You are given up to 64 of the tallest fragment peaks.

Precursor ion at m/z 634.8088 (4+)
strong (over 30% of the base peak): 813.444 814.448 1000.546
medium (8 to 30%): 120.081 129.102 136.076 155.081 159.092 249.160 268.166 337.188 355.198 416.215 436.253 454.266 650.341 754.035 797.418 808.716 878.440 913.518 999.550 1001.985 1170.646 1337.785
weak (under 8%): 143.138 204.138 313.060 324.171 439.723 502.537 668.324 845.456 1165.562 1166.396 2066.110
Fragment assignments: y2 = 204.138; y4 = 416.215; y8 = 878.440; y8^2+ = 439.723; y16^2+ = 1001.985; y16^3+ = 668.324; y18^3+ = 754.035; y1-H2O = 129.102; a2 = 249.160; int. KPE-H2O = 337.188; int. KPE = 355.198; int. KPEV = 454.266; F immonium = 120.081; Y immonium = 136.076; W immonium = 159.092
Leading candidate: IYAWWQEKDYFKPEVHPDGK
P(correct): 90%
Chemical formula: C122H166N28O32 | Theoretical neutral mass: 2535.2223 Da | Mass error: -6.4 ppm | Share of listed intensity explained: 35% | Bond coverage: 5 of 19 | Source protein: Valine--tRNA ligase (valS, A0A4P9C404) | Residues: 18-37 | Taxon: Eubacterium maltosivorans | Measured neutral mass: 2535.206 Da | Residues whose order the peaks leave open: I1-Y2, A3-W4, W5-K12, P13-H16, P17-D18, G19-K20

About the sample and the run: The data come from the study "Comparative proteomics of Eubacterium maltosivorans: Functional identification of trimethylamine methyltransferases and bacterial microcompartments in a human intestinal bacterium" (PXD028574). The sample originates from Eubacterium maltosivorans. Eubacterium maltosivorans, a human gut bacterium, was grown on different quaternary amines (carnitine, choline, betaine) and a further condition to identify proteins such as trimethylamine methyltransferases and bacterial microcompartment proteins involved in their degradation. Each condition was done in two biological replicates and analysed by shotgun proteomics. The sample: material: cells; medium: basal medium with 2.5 g/L peptone and 2.5 g/L yeast extract; treatment: carnitine; dose: 20 mM; time: late exponential phase. Enzyme: trypsin. Instrument: Orbitrap Exploris 480, HCD.